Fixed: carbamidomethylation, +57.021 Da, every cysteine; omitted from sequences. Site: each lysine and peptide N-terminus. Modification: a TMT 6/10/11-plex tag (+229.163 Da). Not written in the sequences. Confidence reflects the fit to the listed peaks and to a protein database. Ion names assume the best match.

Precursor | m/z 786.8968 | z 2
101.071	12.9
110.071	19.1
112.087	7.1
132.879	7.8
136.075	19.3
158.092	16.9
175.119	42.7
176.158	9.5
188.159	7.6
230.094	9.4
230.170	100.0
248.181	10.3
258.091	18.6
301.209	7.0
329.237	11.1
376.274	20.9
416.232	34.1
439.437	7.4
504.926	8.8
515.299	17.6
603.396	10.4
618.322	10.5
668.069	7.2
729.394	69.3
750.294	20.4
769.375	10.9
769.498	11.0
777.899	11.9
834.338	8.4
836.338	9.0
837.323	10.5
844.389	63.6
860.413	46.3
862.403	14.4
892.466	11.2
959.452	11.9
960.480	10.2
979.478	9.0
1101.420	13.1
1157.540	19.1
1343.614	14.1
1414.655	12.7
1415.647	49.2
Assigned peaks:
| m/z | ion |
|---|---|
| 230.170 | intact tag |
| 729.394 | b5 |
| 844.389 | y6 |
| 175.119 | y1 |
| 416.232 | b2 |
| 136.075 | Imm-Y |
| 1157.540 | y9 |
| 515.299 | b3 |
| 158.092 | y1-NH3 |
| 101.071 | Imm-Q |
| 777.899 | precursor-H2O²⁺ |
| 892.466 | b6 |
| 979.478 | b7 |
| 112.087 | Imm-R-NH3 |
Proposed sequence: GEVVDYSQQYR
Confidence in the match: almost certain
PTMs: only the fixed ones; Calculated monoisotopic mass: 1571.7783 Da; Share of listed intensity explained: 52%; Protein: Histone acetyltransferase (KAT6A, A0A8V0Z594); Residues the ladder does not order: G1-E2, V4-D5, Q8-Y10

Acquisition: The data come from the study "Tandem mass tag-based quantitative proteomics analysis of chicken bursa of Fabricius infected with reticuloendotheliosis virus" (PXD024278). Derived from Gallus gallus. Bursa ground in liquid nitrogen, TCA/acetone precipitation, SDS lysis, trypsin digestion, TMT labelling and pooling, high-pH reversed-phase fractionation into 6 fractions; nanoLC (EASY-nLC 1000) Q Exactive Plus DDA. Experimental condition: strain: specific-pathogen-free chicken; material: bursa of Fabricius; fraction: 5. The peptides come from proteins digested with trypsin. Fragmentation by HCD; spectra measured on Q Exactive Plus.